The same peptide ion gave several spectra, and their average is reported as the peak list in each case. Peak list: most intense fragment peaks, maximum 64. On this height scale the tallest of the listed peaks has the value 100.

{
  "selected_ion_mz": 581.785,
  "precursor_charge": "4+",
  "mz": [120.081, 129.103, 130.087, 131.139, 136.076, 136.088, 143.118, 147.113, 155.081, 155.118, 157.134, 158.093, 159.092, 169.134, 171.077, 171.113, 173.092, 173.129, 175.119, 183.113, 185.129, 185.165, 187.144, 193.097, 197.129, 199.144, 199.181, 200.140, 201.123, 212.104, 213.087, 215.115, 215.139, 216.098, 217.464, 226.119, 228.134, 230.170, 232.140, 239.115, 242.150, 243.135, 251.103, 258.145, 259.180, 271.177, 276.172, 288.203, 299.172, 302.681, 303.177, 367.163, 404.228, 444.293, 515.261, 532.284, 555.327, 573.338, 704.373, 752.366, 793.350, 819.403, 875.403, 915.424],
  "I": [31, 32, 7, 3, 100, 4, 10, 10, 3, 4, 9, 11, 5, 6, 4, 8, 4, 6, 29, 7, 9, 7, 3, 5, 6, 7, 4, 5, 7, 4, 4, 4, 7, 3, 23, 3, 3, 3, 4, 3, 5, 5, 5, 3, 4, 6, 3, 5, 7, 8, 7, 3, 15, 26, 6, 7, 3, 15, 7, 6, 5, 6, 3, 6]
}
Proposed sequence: IANLFDKDYETVYGYQTAGR
ID confidence: 0.90
Not ruled out: none
Elemental formula: C105H154N26O34
From protein: Vitamin B12 transporter BtuB (btuB, P06129)
Location: 585-604
Organism: Escherichia coli
Order taken from the database: I1-A2, L4-V12, G14-Y15
Peaks accounted for: y1 (175.119), y2 (232.140), y3 (303.177), y4 (404.228), y5 (532.284), y7 (752.366), y8 (915.424), b2 (185.129), b3 (299.172), y1-NH3 (158.093), y2-NH3 (215.115), y5-NH3 (515.261), a2 (157.134), a3 (271.177), internal TA-H2O (155.081), internal TA (173.092), internal TV-CO (173.129), internal TV-H2O (183.113), internal NL-CO (200.140), internal TV (201.123), internal NL (228.134), imm. F (120.081), imm. Y (136.076)

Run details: The sample originates from Escherichia coli. Method used for fragmentation: HCD.